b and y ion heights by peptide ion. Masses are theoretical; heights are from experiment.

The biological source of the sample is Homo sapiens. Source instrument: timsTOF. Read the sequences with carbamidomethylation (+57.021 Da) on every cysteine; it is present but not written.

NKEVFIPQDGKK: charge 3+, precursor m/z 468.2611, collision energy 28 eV
[332.229, 740] "y3"
[372.188, 235] "b3"
[447.256, 752] "y4"
[471.256, 505] "b4"
[575.315, 353] "y5"
[618.325, 259] "b5"
[672.367, 999] "y6"

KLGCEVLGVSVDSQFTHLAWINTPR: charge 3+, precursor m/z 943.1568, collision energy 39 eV
[242.186, 337] "b2"
[373.219, 91] "y3"
[459.238, 999] "b4"
[487.262, 636] "y4"
[522.281, 707] "b10^2"
[554.307, 629] "y9^2"
[571.816, 493] "b11^2"
[588.281, 266] "b5"
[600.346, 266] "y5"
[604.830, 681] "y10^2"
[678.365, 616] "y11^2"
[687.349, 428] "b6"
[742.394, 979] "y12^2"
[785.910, 136] "y13^2"
[786.426, 480] "y6"
[800.433, 363] "b7"
[810.409, 65] "b15^2"
[857.455, 337] "b8"
[857.463, 590] "y7"
[929.462, 551] "b17^2"
[956.523, 396] "b9"
[970.547, 383] "y8"
[986.004, 370] "b18^2"
[986.008, 707] "y17^2"
[1014.518, 337] "y18^2"
[1021.522, 376] "b19^2"
[1043.555, 603] "b10"
[1071.061, 675] "y19^2"
[1107.606, 487] "y9"
[1114.562, 337] "b20^2"
[1208.653, 292] "y10"
[1257.651, 525] "b12"
[1278.649, 428] "b23^2"

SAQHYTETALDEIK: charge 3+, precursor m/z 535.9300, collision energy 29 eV
[424.194, 879] "b4"
[504.266, 785] "y4"
[587.257, 529] "b5"
[617.350, 615] "y5"
[688.388, 999] "y6"
[789.435, 658] "y7"

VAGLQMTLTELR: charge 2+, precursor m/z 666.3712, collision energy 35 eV
[228.134, 450] "b3"
[288.203, 549] "y2"
[341.218, 800] "b4"
[417.246, 324] "y3"
[469.277, 715] "b5"
[518.293, 999] "y4"
[600.317, 463] "b6"
[631.377, 648] "y5"
[701.365, 549] "b7"
[732.425, 695] "y6"
[863.466, 516] "y7"
[991.524, 298] "y8"
[1104.608, 304] "y9"
[1161.630, 370] "y10"
[1232.667, 132] "y11"

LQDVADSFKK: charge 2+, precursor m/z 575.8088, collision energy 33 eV
[242.150, 471] "b2"
[275.208, 300] "y2"
[357.177, 424] "b3"
[422.276, 290] "y3"
[509.308, 419] "y4"
[624.335, 456] "y5"
[695.372, 590] "y6"
[794.441, 191] "y7"
[909.468, 999] "y8"
[1037.526, 186] "y9"

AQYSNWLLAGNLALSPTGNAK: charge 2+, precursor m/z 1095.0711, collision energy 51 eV
[363.166, 328] "b3"
[389.214, 350] "y4"
[450.198, 984] "b4"
[587.315, 999] "y6"
[674.347, 525] "y7"
[750.321, 394] "b6"
[787.431, 489] "y8"
[858.468, 387] "y9"
[863.405, 66] "b7"
[976.489, 277] "b8"
[1047.526, 576] "b9"
[1085.595, 430] "y11"
[1142.616, 277] "y12"
[1213.654, 460] "y13"
[1326.738, 387] "y14"

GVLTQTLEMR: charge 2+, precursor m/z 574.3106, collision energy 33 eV
[306.159, 403] "y2"
[371.229, 62] "b4"
[435.202, 335] "y3"
[548.286, 443] "y4"
[649.334, 636] "y5"
[777.392, 999] "y6"
[878.440, 261] "y7"
[991.524, 573] "y8"

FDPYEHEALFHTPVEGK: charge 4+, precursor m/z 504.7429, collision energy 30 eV
[333.177, 799] "y3"
[384.206, 999] "y7^2"
[432.245, 659] "y4"
[529.298, 949] "y5"
[630.346, 549] "y6"
[682.852, 649] "y12^2"
[744.333, 380] "b12^2"
[747.373, 869] "y13^2"
[767.405, 799] "y7"
[1027.557, 230] "y9"
[1098.594, 490] "y10"
[1102.484, 440] "b9"
[1227.637, 90] "y11"

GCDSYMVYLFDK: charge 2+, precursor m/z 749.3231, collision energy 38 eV
[333.086, 999] "b3"
[409.208, 557] "y3"
[420.118, 813] "b4"
[522.292, 212] "y4"
[685.356, 566] "y5"
[784.424, 221] "y6"
[813.291, 442] "b7"
[915.464, 610] "y7"
[1280.587, 256] "y10"

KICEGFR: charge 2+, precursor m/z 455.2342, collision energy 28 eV
[379.209, 188] "y3"
[508.251, 149] "y4"
[588.281, 97] "b5"
[668.282, 999] "y5"
[735.349, 118] "b6"
[781.366, 696] "y6"

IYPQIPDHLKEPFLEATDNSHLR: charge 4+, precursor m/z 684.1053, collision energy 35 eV
[277.155, 732] "b2"
[425.262, 595] "y3"
[457.228, 686] "y8^2"
[512.294, 823] "y4"
[521.749, 420] "y9^2"
[615.350, 412] "b5"
[626.337, 999] "y5"
[700.352, 496] "y12^2"
[741.364, 420] "y6"
[764.873, 656] "y13^2"
[828.921, 420] "y14^2"
[842.411, 587] "y7"
[885.463, 656] "y15^2"
[913.449, 640] "y8"
[1011.506, 153] "y17^2"
[1042.491, 359] "y9"
[1116.574, 305] "y19^2"
[1155.575, 732] "y10"

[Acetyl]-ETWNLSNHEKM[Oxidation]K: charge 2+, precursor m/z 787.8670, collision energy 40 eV
[294.148, 787] "y2"
[686.314, 774] "b5"
[889.420, 799] "y7"
[1002.504, 999] "y8"
[1153.491, 799] "b9"

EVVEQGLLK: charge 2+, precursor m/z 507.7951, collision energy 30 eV
[229.118, 310] "b2"
[260.197, 120] "y2"
[328.187, 128] "b3"
[373.281, 130] "y3"
[430.302, 280] "y4"
[558.361, 704] "y5"
[642.309, 194] "b6"
[687.404, 999] "y6"
[755.393, 115] "b7"
[786.472, 730] "y7"
[885.540, 299] "y8"

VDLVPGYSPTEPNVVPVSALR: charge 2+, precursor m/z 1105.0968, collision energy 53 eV
[215.103, 353] "b2"
[288.203, 999] "y2"
[328.187, 537] "b3"
[427.255, 308] "b4"
[446.272, 383] "y4"
[524.308, 363] "b5"
[642.393, 293] "y6"
[741.462, 149] "y7"
[744.393, 462] "b7"
[831.425, 437] "b8"
[1051.626, 293] "y10"
[1158.568, 204] "b11"
[1378.769, 184] "y13"